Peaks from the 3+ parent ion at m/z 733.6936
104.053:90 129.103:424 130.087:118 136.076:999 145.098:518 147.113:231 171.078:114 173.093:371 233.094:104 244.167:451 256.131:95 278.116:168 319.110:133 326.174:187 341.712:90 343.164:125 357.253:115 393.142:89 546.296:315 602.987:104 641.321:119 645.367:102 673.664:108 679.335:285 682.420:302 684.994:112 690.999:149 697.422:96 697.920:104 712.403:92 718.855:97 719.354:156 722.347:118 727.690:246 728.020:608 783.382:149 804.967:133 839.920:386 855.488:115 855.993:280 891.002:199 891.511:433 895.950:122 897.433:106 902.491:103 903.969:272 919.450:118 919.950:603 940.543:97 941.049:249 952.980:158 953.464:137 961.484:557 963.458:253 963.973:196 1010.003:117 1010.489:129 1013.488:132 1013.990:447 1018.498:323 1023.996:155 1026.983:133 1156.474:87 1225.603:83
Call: YNDKLEETDRRLQEMMK
Estimated probability: 0.99
Other contenders: none
PTMs: none; Molecular formula: C91H151N27O32S2; Intensity explained: 45%; Cleavages seen: 9 of 16; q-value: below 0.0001; Protein's organism: Acididesulfobacillus acetoxydans; Precursor neutral mass: 2198.059 Da
Peak annotations: 136.076: immonium Y, 728.020: parent-NH3+++, 961.484: y_15++, 129.103: y_1-H2O, 839.920: y_13++, 1018.498: y_16++, 546.296: y_8++, 679.335: y_16+++, 903.969: y_14++, 727.690: parent-H2O+++, 147.113: y_1, 278.116: b_2, 952.980: y_15-NH3++, 719.354: y_11++ isotope, 783.382: y_12++, 1026.983: b_16++, 895.950: b_14++, 641.321: y_15+++, 130.087: y_1-NH3, 1010.003: y_16-NH3++, 718.855: y_11++, 104.053: immonium M, 393.142: b_3

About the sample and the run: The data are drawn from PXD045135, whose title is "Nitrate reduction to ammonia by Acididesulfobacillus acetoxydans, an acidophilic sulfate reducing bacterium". Sample organism: Acididesulfobacillus acetoxydans. Sample details: strain: DSM 29876; material: cells; medium: anoxic basal medium with glycerol and yeast extract; time: mid-exponential phase; treatment: nitrate as electron acceptor (20 mM nitrate). Proteins were subjected to digestion with trypsin. Fragmentation was carried out by HCD, with Orbitrap Exploris 480 as the instrument.